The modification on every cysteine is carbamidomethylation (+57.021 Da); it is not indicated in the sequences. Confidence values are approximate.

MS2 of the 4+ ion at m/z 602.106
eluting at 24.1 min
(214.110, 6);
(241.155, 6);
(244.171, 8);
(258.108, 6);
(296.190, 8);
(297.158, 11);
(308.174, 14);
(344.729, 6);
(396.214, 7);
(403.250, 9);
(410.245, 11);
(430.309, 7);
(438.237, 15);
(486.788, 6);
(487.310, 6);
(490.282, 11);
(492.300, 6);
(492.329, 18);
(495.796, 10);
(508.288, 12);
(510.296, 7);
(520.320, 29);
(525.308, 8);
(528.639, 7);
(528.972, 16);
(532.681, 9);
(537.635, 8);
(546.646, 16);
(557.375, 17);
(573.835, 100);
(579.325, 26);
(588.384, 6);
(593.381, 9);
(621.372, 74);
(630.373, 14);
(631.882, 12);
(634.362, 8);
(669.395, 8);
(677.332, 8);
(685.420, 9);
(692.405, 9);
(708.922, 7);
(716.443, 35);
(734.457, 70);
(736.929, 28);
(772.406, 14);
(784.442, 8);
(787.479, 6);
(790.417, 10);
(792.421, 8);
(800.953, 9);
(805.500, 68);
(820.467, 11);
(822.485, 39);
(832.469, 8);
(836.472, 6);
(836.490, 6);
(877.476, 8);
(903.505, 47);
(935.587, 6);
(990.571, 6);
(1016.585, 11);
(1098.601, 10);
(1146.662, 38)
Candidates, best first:
#1 LLGHVTIAQGGVLPNIHQSLLPK (99%)
Mods: none
Formula: C110H185N31O29
Theoretical neutral mass: 2404.3954 Da
Matched intensity: 61%
Bonds covered: 12 of 22
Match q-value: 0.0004
Peak assignments:
  308.174 internal LGH
  403.250 b8++
  486.788 b10-H2O++
  492.329 a5
  495.796 b10++
  520.320 b5
  525.308 y9++
  557.375 y5
  573.835 b12++
  621.372 b6
  630.373 b13++
  677.332 internal PNIHQS
  685.420 y6
  716.443 b7-H2O
  734.457 b7
  736.929 y14++
  787.479 b8-H2O
  800.953 y15++
  805.500 b8
  822.485 y7
  836.472 y16++
  990.571 b10
  1016.585 b20-NH3++
  1146.662 b12

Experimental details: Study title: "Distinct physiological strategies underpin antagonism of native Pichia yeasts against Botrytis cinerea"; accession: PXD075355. The study covers Pichia kudriavzevii and Pichia kluyveri. Conditions of this sample: material: cells from culture; treatment: mono-culture. Proteins were cut into peptides with trypsin. Data were collected on timsTOF Pro.